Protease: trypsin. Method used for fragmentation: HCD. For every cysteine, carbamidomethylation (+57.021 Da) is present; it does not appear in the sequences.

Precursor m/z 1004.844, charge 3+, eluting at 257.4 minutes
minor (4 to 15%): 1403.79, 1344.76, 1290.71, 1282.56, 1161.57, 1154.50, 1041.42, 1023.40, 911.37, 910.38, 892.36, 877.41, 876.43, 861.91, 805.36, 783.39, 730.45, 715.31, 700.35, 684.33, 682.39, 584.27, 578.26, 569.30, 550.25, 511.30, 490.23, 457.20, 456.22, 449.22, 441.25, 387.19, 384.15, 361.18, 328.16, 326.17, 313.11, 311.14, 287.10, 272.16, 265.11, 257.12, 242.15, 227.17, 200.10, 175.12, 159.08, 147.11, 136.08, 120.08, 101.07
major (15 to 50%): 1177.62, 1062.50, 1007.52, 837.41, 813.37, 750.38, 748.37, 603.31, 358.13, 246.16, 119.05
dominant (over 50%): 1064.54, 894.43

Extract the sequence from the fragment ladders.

At charge 3+, a precursor m/z of 1004.844 gives a neutral mass of 3011.510 Da.

y series from the C-terminal end, starting value H2O + H+ (19.018):
y1 175.12: +156.10 = R
y2 246.16: +71.04 = A
y3 361.18: +115.02 = D
y4 490.23: +129.05 = E
y5 603.31: +113.08 = L/I
y6 750.38: +147.07 = F
y7 837.41: +87.03 = S
y8 894.43: +57.02 = G
y9 1007.52: +113.09 = L/I
y10 1064.54: +57.02 = G
y11 1177.62: +113.08 = L/I
y12 1290.71: +113.09 = L/I
y13 1403.79: +113.08 = L/I
Gap between the last y ion and the whole peptide (MH+): 1608.73 = a gap, not read here

The b series goes from the N-terminus, and its starting value is a proton (1.007):
b2 159.08: +158.07 = a gap (could be A + S, or G + T, in either order)
b3 272.16: +113.08 = L/I
b4 387.19: +115.03 = D
b5 550.25: +163.06 = Y
b 910.38: +360.13 = a gap, not read here
b 1041.42: +131.04 = M
b 1154.50: +113.08 = L/I
b 1282.56: +128.06 = Q

Across the two ladders, b 1282.56 to the complement of y 1403.79: 327.17 = a gap, not read here

Together the steps give <158.07>LDY<360.13>MLQ<327.17>LLLGLGSFLEDAR, with each open stretch written as its mass. L = Leu or Ile.

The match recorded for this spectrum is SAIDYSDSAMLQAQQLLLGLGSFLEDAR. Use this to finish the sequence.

Gap 158.07 -> SA (158.069)
Gap 360.13 -> SDSA (360.128)
Gap 327.17 -> AQQ (327.154)
The peptide's calculated mass is 3011.491 Da.

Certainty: 99%
Peak labels: 101.07 imm(Q); 120.08 imm(F); 136.08 imm(Y); 159.08 b2; 175.12 y1; 200.10 int QA; 227.17 int LL; 242.15 int LQ; 246.16 y2; 257.12 int QQ; 272.16 b3; 328.16 int QAQ; 361.18 y3; 387.19 b4; 441.25 int LQAQ; 456.22 int QAQQ; 490.23 y4; 550.25 b5; 603.31 y5; 750.38 y6; 837.41 y7; 876.43 y8-H2O; 877.41 y8-NH3; 892.36 b9-H2O; 894.43 y8; 910.38 b9; 1007.52 y9; 1023.40 b10-H2O; 1041.42 b10; 1064.54 y10; 1154.50 b11; 1177.62 y11; 1282.56 b12; 1290.71 y12; 1403.79 y13